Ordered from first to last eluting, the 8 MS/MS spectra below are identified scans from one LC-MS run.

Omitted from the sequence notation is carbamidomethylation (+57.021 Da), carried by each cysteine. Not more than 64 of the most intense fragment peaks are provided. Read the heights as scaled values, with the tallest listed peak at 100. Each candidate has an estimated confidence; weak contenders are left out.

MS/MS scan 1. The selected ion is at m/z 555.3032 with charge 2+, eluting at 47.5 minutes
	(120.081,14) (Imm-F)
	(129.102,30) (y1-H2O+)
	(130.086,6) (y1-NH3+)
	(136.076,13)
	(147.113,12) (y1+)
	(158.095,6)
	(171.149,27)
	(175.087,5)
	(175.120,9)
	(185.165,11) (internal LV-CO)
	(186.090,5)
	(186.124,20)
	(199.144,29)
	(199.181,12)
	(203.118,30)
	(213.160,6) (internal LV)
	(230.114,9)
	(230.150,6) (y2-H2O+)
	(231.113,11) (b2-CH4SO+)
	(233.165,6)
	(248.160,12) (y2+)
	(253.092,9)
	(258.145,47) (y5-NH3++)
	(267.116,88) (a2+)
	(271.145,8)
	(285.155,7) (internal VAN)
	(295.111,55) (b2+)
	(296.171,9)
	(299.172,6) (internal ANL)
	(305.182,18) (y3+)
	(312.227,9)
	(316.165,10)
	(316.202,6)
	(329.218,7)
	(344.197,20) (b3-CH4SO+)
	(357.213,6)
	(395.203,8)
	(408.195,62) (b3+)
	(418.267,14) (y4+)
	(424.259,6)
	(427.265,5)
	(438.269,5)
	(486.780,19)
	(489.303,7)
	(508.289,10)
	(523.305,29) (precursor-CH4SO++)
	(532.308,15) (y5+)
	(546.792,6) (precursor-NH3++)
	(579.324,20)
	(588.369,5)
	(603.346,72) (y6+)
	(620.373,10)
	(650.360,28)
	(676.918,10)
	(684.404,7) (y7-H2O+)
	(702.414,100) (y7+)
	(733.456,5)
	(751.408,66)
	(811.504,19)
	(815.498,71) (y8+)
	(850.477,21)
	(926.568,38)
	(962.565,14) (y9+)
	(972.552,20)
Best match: M(ox)FLVANLGTK (99%)

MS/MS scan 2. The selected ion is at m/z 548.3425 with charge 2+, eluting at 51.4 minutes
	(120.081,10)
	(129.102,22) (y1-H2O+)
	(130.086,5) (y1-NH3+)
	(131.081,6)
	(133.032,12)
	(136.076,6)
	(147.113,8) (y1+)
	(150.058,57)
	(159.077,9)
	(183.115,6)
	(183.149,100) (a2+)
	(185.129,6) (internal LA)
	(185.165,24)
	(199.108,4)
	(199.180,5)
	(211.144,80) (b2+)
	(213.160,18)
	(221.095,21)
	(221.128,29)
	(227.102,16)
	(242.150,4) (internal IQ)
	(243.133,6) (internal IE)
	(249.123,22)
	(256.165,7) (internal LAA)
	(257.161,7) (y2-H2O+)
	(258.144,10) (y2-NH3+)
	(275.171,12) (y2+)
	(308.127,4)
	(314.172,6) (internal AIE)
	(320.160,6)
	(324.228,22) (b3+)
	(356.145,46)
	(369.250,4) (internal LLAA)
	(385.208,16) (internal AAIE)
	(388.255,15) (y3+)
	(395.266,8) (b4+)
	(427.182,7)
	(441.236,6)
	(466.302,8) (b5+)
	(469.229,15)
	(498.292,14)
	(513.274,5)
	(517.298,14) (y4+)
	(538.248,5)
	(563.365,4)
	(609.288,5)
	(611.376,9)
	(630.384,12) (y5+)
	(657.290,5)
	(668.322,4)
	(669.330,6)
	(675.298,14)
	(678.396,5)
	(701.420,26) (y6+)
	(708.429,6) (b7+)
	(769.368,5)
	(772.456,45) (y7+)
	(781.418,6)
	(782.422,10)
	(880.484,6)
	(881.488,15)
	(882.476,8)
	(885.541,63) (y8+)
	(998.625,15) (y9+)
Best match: PLLAAIEIQK (99%)

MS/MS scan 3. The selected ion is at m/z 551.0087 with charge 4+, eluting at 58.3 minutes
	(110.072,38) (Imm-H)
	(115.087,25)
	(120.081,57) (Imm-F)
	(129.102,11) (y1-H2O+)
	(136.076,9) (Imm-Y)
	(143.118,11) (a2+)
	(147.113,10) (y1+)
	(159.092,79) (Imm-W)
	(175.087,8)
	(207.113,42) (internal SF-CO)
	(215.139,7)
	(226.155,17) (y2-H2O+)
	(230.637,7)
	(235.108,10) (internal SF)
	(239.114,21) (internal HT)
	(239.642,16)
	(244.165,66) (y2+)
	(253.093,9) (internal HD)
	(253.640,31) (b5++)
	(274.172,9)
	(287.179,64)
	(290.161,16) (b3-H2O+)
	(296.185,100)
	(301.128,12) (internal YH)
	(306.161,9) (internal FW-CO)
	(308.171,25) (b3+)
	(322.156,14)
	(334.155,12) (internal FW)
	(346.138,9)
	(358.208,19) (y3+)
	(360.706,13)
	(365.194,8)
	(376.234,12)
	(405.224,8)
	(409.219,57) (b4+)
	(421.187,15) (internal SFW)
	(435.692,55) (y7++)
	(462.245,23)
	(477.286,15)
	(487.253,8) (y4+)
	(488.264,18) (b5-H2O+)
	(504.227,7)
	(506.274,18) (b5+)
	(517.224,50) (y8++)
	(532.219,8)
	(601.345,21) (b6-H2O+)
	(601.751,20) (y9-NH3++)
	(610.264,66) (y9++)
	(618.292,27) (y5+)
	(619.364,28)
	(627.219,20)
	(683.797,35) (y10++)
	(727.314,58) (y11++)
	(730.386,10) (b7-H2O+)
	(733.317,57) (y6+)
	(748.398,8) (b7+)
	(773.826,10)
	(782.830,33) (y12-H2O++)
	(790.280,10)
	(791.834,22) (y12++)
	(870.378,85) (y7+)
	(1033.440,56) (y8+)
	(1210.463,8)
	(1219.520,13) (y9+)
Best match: GIHTPLESFWYHDMENPK (99%)

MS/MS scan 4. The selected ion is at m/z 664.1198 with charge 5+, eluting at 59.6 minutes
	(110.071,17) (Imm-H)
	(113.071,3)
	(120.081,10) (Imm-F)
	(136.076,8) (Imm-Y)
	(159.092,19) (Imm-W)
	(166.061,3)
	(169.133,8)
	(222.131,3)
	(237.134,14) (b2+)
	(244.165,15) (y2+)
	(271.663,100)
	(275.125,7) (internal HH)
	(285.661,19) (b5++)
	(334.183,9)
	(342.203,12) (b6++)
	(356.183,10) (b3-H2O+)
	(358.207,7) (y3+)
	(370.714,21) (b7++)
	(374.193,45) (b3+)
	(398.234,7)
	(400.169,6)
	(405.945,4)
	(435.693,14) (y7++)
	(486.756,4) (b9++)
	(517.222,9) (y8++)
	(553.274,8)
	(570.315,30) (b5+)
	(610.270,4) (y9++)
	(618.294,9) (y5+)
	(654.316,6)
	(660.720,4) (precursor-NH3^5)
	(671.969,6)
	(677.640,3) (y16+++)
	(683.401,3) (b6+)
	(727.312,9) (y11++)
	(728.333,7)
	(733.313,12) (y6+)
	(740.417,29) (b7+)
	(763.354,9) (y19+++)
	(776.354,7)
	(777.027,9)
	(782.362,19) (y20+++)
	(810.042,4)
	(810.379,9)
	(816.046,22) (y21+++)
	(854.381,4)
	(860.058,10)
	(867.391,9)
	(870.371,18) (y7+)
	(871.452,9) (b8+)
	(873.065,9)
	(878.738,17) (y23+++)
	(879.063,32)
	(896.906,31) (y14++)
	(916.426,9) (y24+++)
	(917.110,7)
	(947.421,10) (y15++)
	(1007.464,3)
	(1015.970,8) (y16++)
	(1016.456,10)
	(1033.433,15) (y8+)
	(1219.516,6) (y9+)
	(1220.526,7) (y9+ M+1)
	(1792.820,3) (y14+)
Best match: VHHPVLGMTGSGIHTPLESFWYHDMENPK (99%)

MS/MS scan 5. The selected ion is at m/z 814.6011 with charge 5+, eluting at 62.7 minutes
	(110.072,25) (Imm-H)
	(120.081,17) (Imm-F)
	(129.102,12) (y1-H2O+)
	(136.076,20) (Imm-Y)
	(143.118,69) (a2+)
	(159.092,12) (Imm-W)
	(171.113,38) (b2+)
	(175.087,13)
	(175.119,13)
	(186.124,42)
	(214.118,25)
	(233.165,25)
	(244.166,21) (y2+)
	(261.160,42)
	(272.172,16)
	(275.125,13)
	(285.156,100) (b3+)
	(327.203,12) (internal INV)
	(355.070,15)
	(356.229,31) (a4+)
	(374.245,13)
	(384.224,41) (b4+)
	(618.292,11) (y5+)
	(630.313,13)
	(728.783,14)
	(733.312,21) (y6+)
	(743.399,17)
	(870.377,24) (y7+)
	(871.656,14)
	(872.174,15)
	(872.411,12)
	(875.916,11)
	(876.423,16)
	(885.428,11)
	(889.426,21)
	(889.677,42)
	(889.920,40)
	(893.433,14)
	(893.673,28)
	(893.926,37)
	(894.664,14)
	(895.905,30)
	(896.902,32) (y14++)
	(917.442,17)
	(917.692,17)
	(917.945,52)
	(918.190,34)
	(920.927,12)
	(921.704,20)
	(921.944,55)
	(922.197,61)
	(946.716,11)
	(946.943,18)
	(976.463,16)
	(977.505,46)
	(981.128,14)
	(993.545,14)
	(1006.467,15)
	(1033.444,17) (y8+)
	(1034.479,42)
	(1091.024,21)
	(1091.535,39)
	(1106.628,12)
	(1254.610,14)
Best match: GINVLAANVHHPVLGMTGSGIHTPLESFWYHDMENPK (90%)

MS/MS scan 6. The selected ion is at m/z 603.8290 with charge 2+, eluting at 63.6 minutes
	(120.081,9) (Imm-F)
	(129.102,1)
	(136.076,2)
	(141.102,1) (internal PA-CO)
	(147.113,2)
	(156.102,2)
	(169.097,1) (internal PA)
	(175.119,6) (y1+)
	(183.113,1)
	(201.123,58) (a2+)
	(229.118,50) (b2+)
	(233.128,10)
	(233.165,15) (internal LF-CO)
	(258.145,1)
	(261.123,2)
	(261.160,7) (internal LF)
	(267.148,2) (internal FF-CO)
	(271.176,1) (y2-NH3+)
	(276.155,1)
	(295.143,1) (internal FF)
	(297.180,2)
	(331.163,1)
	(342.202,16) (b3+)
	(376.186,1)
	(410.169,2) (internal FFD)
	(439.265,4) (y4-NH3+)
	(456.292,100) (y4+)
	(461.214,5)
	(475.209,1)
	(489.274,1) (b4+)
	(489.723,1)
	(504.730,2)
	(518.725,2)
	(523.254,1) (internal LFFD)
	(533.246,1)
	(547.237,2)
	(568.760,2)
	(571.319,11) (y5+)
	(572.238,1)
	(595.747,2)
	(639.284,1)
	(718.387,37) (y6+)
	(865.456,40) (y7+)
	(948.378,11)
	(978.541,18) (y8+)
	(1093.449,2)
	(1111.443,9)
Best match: DILFFDPAIR (99%)

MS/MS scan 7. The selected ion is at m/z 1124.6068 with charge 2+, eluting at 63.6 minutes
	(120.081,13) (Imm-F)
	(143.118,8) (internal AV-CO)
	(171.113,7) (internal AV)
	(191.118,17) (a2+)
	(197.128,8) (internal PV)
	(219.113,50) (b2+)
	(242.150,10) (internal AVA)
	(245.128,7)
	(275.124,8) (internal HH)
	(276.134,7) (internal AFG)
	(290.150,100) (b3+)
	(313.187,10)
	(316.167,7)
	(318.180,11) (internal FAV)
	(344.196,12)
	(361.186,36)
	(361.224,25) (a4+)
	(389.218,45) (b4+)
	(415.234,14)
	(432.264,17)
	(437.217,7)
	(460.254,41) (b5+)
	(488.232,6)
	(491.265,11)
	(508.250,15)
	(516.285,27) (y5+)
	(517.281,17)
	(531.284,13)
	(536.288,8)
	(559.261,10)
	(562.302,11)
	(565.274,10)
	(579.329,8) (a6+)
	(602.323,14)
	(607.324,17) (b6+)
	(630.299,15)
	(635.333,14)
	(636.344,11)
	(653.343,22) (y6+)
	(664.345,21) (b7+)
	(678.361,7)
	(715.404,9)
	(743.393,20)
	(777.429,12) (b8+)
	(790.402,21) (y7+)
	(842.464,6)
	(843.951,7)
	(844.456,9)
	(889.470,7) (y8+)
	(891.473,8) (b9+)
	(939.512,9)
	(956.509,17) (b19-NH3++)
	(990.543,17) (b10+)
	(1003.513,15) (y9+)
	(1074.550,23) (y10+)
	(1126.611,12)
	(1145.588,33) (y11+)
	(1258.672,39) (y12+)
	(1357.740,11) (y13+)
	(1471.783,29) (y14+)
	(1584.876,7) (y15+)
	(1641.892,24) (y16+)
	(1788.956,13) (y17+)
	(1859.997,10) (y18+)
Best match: AFAVAFGINVLAANVHHPVLGM (99%)

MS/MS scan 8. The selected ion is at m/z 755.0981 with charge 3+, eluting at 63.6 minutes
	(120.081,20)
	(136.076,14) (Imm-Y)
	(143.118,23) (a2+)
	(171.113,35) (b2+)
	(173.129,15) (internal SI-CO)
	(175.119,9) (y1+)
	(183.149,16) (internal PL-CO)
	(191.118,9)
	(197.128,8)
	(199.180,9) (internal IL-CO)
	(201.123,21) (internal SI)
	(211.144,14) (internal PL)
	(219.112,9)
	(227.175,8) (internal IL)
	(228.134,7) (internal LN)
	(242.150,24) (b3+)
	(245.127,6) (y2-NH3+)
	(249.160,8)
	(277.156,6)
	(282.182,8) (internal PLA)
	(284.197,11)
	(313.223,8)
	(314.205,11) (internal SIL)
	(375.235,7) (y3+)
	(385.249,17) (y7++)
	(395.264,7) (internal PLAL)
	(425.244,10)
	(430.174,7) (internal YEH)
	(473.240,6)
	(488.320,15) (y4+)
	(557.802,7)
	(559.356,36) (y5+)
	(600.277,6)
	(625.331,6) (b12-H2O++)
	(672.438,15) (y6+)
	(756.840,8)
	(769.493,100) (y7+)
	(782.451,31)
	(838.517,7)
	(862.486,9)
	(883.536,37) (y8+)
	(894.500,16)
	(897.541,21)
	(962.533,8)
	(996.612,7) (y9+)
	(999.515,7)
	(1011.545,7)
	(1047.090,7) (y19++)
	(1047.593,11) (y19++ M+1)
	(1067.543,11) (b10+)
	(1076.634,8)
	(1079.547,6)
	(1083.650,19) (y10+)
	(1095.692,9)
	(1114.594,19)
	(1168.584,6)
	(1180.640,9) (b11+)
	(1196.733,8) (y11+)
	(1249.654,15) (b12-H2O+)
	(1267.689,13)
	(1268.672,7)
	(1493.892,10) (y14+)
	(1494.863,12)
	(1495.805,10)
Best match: VAAVYEHPSILSLNPLALISR (99%)

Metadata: Taxonomy: Homo sapiens. Fragmented using HCD.